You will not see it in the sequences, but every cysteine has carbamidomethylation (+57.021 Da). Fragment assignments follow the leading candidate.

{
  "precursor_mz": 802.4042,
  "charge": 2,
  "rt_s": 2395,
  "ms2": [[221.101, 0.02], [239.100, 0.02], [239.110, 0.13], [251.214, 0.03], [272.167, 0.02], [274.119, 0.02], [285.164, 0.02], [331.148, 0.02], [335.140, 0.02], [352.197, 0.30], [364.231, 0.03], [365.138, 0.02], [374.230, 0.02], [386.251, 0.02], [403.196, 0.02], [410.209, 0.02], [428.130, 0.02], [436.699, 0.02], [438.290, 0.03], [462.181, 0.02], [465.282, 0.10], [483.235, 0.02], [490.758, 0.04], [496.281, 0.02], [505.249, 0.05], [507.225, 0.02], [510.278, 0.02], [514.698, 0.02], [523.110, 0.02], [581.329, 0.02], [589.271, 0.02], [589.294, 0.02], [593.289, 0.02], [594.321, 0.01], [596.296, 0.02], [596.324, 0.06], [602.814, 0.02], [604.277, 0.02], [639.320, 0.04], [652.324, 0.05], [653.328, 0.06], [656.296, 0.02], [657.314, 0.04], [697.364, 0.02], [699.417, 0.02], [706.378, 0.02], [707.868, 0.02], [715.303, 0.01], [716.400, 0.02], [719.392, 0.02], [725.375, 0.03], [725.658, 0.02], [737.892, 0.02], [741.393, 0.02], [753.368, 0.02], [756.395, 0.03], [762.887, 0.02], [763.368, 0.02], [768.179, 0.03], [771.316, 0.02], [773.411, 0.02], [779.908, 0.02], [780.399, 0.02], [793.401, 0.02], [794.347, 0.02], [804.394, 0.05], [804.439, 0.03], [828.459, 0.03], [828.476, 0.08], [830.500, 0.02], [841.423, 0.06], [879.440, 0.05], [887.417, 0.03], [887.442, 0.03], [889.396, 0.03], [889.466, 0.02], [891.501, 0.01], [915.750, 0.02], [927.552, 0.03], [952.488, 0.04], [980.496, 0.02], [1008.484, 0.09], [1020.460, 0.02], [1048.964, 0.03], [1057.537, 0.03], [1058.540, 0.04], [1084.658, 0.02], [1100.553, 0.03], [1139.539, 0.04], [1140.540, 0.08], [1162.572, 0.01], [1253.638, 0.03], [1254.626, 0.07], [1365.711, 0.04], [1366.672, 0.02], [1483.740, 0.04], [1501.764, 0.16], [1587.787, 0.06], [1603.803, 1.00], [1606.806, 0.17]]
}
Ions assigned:
505.249  y4
652.324  y5
879.440  y7
1008.484  y8
1139.539  y9
1365.711  y11
239.110  b2
352.197  b3
465.282  b4
596.324  b5
725.375  b6
952.488  b8
221.101  b2-H2O
793.401  parent-H2O 2+
1603.803  parent
364.231  int(HLL)
Interpretation: THLLMEQVFWSGR
Est. probability: 99%
Alternative assignments: none
Modified residues: none | Error: -2.4 ppm | Share of listed intensity explained: 46% | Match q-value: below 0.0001 | Protein match: TetR-family transcriptional regulator (CCNA_03296, A0A0H3CCR9) | Protein positions: 166-178 | Neutral mass: 1602.794 Da

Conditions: The sample was obtained from Caulobacter vibrioides NA1000. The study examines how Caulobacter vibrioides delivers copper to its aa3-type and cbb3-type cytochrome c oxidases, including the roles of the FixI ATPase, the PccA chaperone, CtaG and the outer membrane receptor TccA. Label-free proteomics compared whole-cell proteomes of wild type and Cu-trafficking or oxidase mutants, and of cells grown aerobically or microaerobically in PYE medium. Conditions of this sample: strain: NA1000; material: whole cells. The proteins had been digested by trypsin. Acquired on timsTOF Pro.